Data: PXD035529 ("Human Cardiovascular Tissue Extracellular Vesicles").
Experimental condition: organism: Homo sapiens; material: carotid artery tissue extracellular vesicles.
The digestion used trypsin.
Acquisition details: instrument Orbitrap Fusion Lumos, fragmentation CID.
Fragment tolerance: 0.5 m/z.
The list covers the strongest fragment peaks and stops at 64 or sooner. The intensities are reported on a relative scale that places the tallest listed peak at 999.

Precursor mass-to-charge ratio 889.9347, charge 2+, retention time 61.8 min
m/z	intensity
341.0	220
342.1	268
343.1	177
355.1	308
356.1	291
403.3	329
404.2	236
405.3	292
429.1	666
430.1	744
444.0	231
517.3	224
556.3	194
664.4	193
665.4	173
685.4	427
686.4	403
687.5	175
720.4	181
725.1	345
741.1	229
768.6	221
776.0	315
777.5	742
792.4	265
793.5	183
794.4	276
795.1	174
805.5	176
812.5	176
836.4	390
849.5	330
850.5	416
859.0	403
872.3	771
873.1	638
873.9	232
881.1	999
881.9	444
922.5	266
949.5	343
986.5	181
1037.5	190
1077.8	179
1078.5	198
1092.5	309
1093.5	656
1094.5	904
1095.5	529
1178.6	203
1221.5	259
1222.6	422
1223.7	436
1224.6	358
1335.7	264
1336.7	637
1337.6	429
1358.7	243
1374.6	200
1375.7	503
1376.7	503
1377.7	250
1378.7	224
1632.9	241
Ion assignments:
y7: 836.4
y8: 949.5
b15: 1632.9
y3-17: 342.1
b8-18: 812.5
a5: 517.3
precursor-18^2: 881.1
First choice: WLTGSGEVIFSNEPDK (0.90)
Monoisotopic mass: 1777.8523 Da
Precursor error: +1.4 ppm
Share of listed intensity explained: 12%
Backbone bonds with an ion: 3 of 15
Protein: Phage tail protein (NCTC503_02173, A0A4U9RQC9)
Position in protein: 73-88
Neutral mass: 1777.855 Da